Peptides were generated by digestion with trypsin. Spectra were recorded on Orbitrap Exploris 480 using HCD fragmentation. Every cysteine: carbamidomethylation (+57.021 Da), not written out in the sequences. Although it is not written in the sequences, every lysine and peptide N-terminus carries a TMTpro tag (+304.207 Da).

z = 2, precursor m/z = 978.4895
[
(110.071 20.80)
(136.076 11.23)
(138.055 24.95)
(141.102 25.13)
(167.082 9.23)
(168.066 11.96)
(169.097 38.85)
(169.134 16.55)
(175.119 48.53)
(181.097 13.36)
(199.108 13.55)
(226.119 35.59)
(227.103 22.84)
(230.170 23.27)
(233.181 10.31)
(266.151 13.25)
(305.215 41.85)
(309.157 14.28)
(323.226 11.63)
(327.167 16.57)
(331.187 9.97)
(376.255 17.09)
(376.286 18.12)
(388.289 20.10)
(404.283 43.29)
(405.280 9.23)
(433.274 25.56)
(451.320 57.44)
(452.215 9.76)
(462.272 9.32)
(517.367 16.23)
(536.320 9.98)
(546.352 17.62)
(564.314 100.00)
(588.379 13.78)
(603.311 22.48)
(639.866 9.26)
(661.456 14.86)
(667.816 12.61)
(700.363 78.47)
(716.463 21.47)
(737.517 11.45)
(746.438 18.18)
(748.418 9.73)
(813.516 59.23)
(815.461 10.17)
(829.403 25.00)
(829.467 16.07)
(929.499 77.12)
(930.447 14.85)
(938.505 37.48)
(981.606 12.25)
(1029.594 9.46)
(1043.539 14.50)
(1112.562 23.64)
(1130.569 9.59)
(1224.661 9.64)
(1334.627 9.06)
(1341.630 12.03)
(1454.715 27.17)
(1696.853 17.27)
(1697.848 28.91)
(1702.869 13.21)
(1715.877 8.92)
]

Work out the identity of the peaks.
[(175.119, "y1"), (603.311, "y5"), (829.403, "y7"), (930.447, "y8"), (1043.539, "y9"), (404.283, "b1"), (517.367, "b2"), (746.438, "b4"), (1112.562, "y10-H3PO4"), (1341.630, "y12-H3PO4"), (1454.715, "y13-H3PO4"), (815.461, "b5-H3PO4"), (1029.594, "b7-H3PO4"), (376.286, "a1"), (929.499, "parent-H3PO4^2"), (305.215, "cleaved tag")]

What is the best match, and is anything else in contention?
VLNDS(+79.97)LTPEIEADR
Confidence in the match: near certain, 98%

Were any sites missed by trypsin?
No missed sites.